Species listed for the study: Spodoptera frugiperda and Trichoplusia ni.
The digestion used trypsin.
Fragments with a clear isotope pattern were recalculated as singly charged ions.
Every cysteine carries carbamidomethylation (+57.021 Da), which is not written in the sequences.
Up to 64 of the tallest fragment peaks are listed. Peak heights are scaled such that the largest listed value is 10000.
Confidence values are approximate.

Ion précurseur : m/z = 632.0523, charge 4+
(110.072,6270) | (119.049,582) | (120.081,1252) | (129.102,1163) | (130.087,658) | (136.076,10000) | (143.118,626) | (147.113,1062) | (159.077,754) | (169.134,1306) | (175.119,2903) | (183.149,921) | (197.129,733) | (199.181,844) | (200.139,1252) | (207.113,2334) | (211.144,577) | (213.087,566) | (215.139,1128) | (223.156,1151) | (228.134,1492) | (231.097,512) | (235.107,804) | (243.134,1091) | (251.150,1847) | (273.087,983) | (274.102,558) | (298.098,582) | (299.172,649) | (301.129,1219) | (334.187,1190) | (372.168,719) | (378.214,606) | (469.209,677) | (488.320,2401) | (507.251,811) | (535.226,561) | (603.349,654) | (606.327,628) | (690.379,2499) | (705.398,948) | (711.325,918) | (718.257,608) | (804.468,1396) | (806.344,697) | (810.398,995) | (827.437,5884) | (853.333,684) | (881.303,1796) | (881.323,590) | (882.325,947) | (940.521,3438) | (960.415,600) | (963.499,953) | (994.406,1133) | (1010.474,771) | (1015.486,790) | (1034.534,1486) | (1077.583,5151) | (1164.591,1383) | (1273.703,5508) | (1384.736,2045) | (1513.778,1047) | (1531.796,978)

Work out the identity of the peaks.
y1 = 175.119, y4 = 488.320, y5 = 603.349, y6 = 690.379, y7 = 827.437, y8 = 940.521, y9 = 1077.583, y11 = 1273.703, y13 = 1531.796, b2 = 235.107, b4 = 535.226, b7 = 881.323, b8 = 994.406, y12-18 = 1384.736, y13-18 = 1513.778, a2 = 207.113, a7 = 853.333, internal PV-28 = 169.134, internal PV = 197.129, internal EL-28 = 215.139, internal HL-28 = 223.156, internal EL = 243.134, internal HL = 251.150, internal HC = 298.098, internal YH = 301.129, internal PVH = 334.187, internal AYH = 372.168, immonium H = 110.072, immonium Y = 136.076

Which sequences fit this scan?
YAYHCGELEEPVHLHSDSILR 0.99